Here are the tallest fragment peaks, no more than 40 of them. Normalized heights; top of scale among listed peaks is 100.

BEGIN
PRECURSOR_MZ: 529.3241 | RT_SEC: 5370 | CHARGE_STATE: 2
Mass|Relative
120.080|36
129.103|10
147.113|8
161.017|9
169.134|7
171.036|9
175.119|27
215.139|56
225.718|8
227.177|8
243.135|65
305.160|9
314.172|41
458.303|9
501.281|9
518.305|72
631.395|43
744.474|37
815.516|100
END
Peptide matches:
  LEALLPVFR (prob. 0.99)
PTMs: none
Formula: C51H84N12O12
Explained intensity: 89%
Bond coverage: 5 of 8
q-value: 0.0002
Protein match: ubiquitinyl hydrolase 1 (LOC101265818, A0A3Q7G3Q5)
Location: 314-322
Measured neutral mass: 1056.634 Da
Order taken from the database: L1-E2, P6-F8
Labelled peaks:
  175.12 y1
  518.31 y4
  631.40 y5
  744.47 y6
  815.52 y7
  243.14 b2
  314.17 b3
  305.16 y2-17
  501.28 y4-17
  215.14 a2
  227.18 LL internal
  120.08 imm(F)

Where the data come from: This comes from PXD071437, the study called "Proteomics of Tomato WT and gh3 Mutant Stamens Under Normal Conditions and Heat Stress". The analysed material came from Solanum lycopersicum. The sample: strain: Micro-Tom; material: stamens from 10 mm floral buds. Protein digestion was performed with trypsin. MS instrument: Q Exactive.